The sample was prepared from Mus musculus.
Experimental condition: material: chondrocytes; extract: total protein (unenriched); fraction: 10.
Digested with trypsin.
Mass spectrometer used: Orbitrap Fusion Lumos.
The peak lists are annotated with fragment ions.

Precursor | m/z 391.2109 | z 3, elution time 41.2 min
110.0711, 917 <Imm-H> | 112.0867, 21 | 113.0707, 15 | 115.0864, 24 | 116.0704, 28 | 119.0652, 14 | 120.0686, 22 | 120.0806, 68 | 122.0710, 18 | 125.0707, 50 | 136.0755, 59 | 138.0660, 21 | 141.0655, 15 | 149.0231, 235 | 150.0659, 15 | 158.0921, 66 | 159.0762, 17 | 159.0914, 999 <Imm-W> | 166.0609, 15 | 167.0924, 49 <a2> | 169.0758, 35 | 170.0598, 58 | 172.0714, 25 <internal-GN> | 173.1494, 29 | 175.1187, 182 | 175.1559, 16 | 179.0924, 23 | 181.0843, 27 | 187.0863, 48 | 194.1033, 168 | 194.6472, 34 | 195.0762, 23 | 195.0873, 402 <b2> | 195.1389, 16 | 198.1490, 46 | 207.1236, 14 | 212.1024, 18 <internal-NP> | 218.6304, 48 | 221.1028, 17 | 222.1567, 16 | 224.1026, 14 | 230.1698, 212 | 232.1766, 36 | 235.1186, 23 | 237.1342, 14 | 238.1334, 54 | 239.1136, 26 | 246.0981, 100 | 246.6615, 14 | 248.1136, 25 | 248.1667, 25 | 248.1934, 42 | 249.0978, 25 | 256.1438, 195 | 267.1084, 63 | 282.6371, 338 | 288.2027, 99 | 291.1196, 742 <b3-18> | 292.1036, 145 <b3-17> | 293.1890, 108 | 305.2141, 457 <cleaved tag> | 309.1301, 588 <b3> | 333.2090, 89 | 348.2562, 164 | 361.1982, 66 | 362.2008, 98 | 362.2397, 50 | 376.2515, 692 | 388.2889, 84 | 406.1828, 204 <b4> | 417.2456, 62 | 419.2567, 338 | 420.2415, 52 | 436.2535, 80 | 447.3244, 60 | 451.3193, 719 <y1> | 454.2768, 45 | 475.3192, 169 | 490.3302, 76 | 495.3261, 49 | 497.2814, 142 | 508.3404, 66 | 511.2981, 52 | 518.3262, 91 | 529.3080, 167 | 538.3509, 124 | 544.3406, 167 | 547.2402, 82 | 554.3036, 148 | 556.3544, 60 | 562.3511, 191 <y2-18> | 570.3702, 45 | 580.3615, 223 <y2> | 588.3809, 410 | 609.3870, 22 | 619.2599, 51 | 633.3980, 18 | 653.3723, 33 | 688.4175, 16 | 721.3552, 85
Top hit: HGNPWEK[TMTpro]
P(correct): 95%
Mods: a TMTpro tag on K7 | Calculated mass: 1170.6106 Da | Mass error: +0.2 ppm | Cleavages seen: 5 of 6 | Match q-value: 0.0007 | Taxon: Mus musculus